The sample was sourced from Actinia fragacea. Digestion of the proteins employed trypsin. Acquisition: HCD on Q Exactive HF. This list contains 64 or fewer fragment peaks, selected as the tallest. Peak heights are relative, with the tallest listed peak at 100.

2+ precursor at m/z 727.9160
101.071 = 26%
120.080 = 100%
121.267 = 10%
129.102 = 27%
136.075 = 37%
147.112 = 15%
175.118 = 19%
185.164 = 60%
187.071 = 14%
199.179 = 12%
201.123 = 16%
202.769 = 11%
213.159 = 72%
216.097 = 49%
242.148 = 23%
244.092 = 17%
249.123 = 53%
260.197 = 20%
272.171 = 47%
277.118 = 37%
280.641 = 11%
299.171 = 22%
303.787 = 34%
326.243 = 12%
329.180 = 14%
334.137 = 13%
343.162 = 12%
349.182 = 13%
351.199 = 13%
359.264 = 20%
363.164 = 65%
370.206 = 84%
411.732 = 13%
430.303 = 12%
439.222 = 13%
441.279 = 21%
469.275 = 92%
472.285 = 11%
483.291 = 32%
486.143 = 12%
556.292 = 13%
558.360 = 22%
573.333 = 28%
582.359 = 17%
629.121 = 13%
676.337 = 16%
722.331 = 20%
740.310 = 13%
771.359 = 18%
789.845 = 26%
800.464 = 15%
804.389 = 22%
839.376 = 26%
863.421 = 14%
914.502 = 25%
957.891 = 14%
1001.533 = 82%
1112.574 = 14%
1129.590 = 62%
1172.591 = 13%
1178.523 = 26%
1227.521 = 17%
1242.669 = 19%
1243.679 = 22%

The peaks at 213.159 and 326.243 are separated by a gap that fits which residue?
The gap comes to 113.084. The residue that fits is leucine or isoleucine (L/I), residue mass 113.084.

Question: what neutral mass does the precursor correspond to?
In daltons, 1453.817, from (m/z − 1.00728) × 2.

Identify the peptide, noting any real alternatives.
LVLQSNNLTSLPR
Confidence: 0.99
Not ruled out: nothing close

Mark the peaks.
y9 1001.533, b2 213.159, y10 1129.590, a2 185.164, y2 272.171, y5 573.333, imm. Q 101.071, y8 914.502, y11 iso1 1243.679, y1 175.118, y11 1242.669, y7 800.464, y10-NH3 1112.574, LQS internal 329.180, y10-H2O(2+) 556.292, b3 326.243, y4 472.285

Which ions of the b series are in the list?
b2 and b3.

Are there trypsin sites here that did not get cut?
None were missed.

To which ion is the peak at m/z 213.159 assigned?
The signal at m/z 213.159 corresponds to b2, namely the first 2 residues (LV), charge 1+.